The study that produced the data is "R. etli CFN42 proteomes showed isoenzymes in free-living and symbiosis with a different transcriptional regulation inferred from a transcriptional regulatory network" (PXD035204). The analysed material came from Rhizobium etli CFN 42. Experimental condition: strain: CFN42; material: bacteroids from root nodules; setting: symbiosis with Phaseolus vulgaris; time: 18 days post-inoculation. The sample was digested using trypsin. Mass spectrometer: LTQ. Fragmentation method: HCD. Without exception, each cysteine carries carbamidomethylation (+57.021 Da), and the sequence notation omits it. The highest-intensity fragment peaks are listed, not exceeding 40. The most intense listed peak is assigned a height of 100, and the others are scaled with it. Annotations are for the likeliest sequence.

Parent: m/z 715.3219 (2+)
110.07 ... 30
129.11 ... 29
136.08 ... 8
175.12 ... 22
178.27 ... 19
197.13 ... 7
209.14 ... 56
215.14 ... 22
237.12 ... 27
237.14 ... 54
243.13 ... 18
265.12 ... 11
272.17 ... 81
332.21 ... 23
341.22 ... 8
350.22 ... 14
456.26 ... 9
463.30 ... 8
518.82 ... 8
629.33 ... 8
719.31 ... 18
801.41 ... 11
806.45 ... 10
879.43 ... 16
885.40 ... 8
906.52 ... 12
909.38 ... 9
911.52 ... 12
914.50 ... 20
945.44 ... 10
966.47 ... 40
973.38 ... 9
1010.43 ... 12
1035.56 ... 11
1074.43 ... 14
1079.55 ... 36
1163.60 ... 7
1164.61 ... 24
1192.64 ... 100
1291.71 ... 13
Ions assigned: 175.12 is y1 +R, 272.17 is y2 +P, 973.38 is y7, 1074.43 is y8 +T, 243.13 is b2 +EL, 909.38 is y7-CH4SO, 1010.43 is y8-CH4SO, 215.14 is a2, 136.08 is immonium Y
Peptide: ELLTYM(ox)M(ox)EDPR (99%)
Theoretical neutral mass: 1428.6265 Da
Precursor mass error: +1.9 ppm
Explained intensity: 23%
Protein: Phosphate-specific transport system accessory protein PhoU (phoU, Q2KCV4)
Order taken from the database: E1-L2, Y5-D9